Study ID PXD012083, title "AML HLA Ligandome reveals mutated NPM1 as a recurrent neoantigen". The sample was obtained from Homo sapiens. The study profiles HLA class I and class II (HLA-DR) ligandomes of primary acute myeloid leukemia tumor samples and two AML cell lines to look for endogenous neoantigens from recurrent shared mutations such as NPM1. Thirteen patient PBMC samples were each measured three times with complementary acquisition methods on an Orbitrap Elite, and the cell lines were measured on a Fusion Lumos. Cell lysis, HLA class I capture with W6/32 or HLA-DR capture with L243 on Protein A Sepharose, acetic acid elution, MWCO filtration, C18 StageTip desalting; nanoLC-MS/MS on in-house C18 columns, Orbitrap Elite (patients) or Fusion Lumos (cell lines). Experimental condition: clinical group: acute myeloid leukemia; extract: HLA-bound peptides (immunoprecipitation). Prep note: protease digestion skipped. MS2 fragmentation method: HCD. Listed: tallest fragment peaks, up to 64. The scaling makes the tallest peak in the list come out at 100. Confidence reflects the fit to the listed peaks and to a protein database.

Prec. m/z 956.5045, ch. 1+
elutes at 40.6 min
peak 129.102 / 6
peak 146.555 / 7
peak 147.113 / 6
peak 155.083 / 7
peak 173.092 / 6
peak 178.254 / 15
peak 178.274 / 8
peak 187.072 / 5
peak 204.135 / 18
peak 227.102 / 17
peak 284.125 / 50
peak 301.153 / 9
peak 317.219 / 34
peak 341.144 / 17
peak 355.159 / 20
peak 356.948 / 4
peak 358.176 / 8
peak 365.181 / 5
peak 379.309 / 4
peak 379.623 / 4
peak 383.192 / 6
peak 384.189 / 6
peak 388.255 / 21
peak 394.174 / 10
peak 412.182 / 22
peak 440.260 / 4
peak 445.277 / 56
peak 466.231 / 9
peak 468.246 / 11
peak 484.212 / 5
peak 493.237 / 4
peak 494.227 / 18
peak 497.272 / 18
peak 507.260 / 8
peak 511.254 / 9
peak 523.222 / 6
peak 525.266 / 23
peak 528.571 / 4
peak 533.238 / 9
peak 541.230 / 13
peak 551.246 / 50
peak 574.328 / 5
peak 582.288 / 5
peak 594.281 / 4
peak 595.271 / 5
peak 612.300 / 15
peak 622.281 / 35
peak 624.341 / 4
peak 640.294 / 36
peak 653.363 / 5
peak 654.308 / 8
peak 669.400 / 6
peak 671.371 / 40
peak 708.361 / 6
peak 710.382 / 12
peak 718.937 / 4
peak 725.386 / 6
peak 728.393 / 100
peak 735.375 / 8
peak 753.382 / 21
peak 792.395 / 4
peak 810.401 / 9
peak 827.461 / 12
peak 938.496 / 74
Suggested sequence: EVGPEGALGK (confidence 0.99)
PTMs: none
Calculated monoisotopic mass: 955.4975 Da
Backbone bonds with an ion: 9 of 9
Protein match: RILP-like protein 2 (RILPL2, Q969X0)
Location: 22-31
Protein's organism: Homo sapiens
Neutral mass: 955.497 Da
Residues whose order the peaks leave open: none
What each peak is:
| m/z | ion |
|---|---|
| 129.102 | y1-H2O |
| 147.113 | y1 |
| 155.083 | internal GP |
| 187.072 | internal EG |
| 204.135 | y2 |
| 227.102 | internal PE |
| 284.125 | internal GPE |
| 317.219 | y3 |
| 341.144 | internal GPEG |
| 355.159 | internal PEGA |
| 383.192 | b4 |
| 388.255 | y4 |
| 445.277 | y5 |
| 468.246 | internal PEGAL |
| 494.227 | b5-H2O |
| 525.266 | internal PEGALG |
| 551.246 | b6-H2O |
| 612.300 | a7 |
| 622.281 | b7-H2O |
| 640.294 | b7 |
| 653.363 | y7-H2O |
| 671.371 | y7 |
| 710.382 | y8-H2O |
| 725.386 | a8 |
| 728.393 | y8 |
| 735.375 | b8-H2O |
| 753.382 | b8 |
| 792.395 | b9-H2O |
| 810.401 | b9 |
| 827.461 | y9 |
| 938.496 | precursor-H2O |